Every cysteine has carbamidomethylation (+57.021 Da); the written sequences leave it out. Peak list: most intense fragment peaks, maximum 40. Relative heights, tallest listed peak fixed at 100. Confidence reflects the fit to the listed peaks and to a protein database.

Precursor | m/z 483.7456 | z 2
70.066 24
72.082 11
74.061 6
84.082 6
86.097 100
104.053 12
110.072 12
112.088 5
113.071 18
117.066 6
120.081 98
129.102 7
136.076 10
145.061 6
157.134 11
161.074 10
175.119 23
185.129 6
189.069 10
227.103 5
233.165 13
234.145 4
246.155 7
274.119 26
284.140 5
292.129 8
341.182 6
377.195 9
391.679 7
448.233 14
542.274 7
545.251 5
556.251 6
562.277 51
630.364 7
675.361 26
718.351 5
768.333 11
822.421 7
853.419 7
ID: GSFLNAMAR
Confidence: firm
Formula: C41H67N13O12S | Calculated monoisotopic mass: 965.4753 Da | Bond coverage: 7 of 8 | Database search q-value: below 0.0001 | Organism: Paracoccus denitrificans | Observed mass: 965.477 Da | Order not shown by the fragments: G1-S2
What each peak is: 86.097 imm L/I; 120.081 imm F; 562.277 y5; 675.361 y6; 274.119 b3-H2O; 175.119 y1; 448.233 y4; 104.053 imm M; 377.195 y3; 292.129 b3; 822.421 y7; 246.155 y2; 145.061 b2; 117.066 a2; 545.251 y5-NH3; 112.088 imm R-NH3

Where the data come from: The analysed material came from Paracoccus denitrificans PD1222. Protease used: trypsin. For these measurements the instrument was Q Exactive.